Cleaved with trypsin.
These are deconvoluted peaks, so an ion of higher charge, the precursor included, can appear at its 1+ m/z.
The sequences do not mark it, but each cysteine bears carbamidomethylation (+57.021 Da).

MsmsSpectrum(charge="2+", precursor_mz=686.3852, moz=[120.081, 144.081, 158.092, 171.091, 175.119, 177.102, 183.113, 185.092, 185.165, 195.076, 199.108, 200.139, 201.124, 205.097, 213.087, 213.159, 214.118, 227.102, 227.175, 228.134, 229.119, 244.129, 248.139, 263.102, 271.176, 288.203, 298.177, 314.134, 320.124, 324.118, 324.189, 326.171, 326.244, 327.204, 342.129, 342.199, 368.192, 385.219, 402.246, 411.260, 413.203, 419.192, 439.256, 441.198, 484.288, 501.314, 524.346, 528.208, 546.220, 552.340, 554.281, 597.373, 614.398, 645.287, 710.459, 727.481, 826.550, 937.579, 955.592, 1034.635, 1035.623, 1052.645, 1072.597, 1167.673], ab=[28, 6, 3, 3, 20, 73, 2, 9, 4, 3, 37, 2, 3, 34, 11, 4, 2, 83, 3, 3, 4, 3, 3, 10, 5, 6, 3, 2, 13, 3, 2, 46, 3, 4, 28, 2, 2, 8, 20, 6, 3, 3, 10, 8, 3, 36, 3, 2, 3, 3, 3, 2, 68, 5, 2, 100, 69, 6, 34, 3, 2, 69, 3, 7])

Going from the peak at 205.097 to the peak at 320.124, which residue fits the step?
That is a gap of 115.027, so it matches aspartate (D) (residue mass 115.027).

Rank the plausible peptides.
GFDPEVILVNLR - 99%

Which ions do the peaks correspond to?
120.081	imm F
158.092	y1-NH3
175.119	y1
177.102	a2
185.092	int. DP-CO
185.165	int. VI-CO
199.108	int. PE-CO
200.139	int. NL-CO
201.124	int. EV-CO
205.097	b2
213.087	int. DP
213.159	int. VI
214.118	int. VN
227.102	int. PE
227.175	int. IL
228.134	int. NL
229.119	int. EV
263.102	int. FD
271.176	y2-NH3
288.203	y2
320.124	b3
324.118	int. DPE-H2O
326.171	int. PEV
326.244	int. VIL
327.204	int. LVN
342.129	int. DPE
385.219	y3-NH3
402.246	y3
439.256	int. PEVI
441.198	int. DPEV
484.288	y4-NH3
501.314	y4
528.208	b5-H2O
546.220	b5
552.340	int. PEVIL
597.373	y5-NH3
614.398	y5
645.287	b6
710.459	y6-NH3
727.481	y6
826.550	y7
937.579	y8-H2O
955.592	y8
1034.635	y9-H2O
1035.623	y9-NH3
1052.645	y9
1167.673	y10

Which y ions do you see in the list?
y1, y2, y3, y4, y5, y6, y7, y8, y9 and y10.

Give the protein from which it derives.
ubiquitinyl hydrolase 1 (LOC118274484, A0A9R0DTM8, Spodoptera frugiperda), residues 335 to 346; the same sequence is also encoded elsewhere (other genes: 1).

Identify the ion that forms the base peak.
m/z 727.481 corresponds to y6, i.e. the last 6 residues (ILVNLR), charge 1+.

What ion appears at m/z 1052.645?
For m/z 1052.645, the assignment is y9: the last 9 residues (PEVILVNLR), charge 1+.